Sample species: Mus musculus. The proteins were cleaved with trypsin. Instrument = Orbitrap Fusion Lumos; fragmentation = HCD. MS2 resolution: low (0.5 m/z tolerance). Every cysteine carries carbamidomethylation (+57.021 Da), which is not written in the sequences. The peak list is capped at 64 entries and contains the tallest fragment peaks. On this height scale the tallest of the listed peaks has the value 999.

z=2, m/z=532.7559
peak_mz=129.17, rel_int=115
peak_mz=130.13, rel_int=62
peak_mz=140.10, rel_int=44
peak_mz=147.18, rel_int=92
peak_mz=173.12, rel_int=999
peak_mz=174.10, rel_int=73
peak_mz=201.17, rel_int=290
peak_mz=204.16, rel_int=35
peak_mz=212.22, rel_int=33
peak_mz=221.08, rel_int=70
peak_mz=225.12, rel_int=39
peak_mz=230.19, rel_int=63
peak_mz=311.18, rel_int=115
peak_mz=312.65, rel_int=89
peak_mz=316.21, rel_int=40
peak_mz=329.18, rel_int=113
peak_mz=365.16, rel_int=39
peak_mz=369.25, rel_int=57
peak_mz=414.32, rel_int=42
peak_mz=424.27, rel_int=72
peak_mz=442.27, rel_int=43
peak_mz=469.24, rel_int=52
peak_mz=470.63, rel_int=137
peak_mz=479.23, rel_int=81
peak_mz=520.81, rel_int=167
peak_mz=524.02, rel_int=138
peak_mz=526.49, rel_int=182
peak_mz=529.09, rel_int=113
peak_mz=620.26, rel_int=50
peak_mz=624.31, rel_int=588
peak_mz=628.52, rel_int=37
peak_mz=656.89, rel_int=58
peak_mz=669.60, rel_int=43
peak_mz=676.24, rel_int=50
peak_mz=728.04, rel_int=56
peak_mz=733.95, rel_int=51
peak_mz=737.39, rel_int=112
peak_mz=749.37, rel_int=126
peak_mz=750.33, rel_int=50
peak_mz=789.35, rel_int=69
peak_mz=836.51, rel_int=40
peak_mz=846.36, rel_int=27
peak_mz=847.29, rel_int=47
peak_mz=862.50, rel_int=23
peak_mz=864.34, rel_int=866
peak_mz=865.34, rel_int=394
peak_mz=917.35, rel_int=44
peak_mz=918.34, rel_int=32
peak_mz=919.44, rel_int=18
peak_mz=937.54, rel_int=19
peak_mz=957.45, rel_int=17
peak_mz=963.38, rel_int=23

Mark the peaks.
129.17 -> y1-18 | 147.18 -> y1 | 173.12 -> a2 | 201.17 -> b2 | 316.21 -> b3 | 365.16 -> y3 | 469.24 -> b5-18 | 479.23 -> y4 | 524.02 -> precursor-18(2+) | 749.37 -> y7 | 750.33 -> y7 isotope | 846.36 -> y8-18 | 847.29 -> y8-17 | 864.34 -> y8 | 865.34 -> y8 isotope | 963.38 -> y9

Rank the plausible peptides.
{"TVDGNVNSMK": "high"}

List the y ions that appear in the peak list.
y1, y3, y4, y7, y8 and y9.